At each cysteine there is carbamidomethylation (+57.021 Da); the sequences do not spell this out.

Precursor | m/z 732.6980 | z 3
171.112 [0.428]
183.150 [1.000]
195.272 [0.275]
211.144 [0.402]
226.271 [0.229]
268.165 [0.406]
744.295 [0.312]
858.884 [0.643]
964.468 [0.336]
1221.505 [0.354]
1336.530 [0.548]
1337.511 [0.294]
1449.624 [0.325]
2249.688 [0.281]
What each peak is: 744.295 = y6, 1221.505 = y10, 1336.530 = y11 +D, 1449.624 = y12 +I, 858.884 = y15^2 +GPI, 171.112 = b2 +GI, 183.150 = internal-PI-CO, 211.144 = internal-PI, 268.165 = internal-PIG
Possible identities:
1. GIVPIGPIIDFNSEHDRGEM - 90%
Chemical formula: C96H150N26O31S; Error: +1.9 ppm; Bonds covered: 6 of 19; Protein's organism: Ramazzottius varieornatus; Neutral mass: 2195.072 Da; Stretches of unproven order: G1-I2, V3-I5, G6-I8, F11-E14, H15-M20

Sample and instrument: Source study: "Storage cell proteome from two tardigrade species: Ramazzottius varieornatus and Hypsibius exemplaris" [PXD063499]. Species listed for the study: Ramazzottius varieornatus and Hypsibius exemplaris. The sample: material: storage cells; treatment: starved 48 h. The proteins underwent trypsin digestion. The peptide ions were fragmented by HCD; the mass spectrometer was Orbitrap Exploris 480.